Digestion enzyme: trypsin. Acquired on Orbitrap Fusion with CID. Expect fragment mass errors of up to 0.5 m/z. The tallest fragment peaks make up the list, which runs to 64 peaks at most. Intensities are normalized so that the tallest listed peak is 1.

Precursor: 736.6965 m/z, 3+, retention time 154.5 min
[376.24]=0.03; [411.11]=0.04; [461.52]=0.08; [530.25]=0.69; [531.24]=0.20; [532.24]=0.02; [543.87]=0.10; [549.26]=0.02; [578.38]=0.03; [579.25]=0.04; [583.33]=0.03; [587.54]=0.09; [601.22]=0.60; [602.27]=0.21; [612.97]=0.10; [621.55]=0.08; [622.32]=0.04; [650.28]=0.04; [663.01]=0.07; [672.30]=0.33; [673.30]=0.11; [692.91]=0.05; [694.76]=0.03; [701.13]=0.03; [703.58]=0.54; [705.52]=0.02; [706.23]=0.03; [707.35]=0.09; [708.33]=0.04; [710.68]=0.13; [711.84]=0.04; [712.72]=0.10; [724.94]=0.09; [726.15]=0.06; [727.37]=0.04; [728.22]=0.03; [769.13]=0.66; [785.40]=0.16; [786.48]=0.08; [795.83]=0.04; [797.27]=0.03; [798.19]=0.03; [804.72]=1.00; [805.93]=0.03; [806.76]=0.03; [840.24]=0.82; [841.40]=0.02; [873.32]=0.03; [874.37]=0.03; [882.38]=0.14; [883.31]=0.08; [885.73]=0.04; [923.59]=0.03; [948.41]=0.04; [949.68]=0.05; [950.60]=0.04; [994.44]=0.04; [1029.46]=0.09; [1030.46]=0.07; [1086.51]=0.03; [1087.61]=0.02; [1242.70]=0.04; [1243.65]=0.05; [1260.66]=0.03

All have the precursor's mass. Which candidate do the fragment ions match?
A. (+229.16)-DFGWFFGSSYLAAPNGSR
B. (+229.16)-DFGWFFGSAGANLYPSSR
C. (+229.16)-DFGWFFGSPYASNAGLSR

Candidate A. Matching b and y ions: 10 for A, 4 for B and 4 for C.

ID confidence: high
Annotation:
- y5, 530.25
- b7++, 543.87
- b3, 549.26
- y6-H2O, 583.33
- b8++, 587.54
- y6, 601.22
- y6 M+1, 602.27
- y7, 672.30
- y7 M+1, 673.30
- b10-H2O++, 703.58
- a4, 707.35
- b10++, 712.72
- b11++, 769.13
- y8, 785.40
- y8 M+1, 786.48
- b12++, 804.72
- b13++, 840.24
- b5, 882.38
- b5 M+1, 883.31
- y9, 948.41
- b6, 1029.46
- b6 M+1, 1030.46
- b7, 1086.51
- b9, 1260.66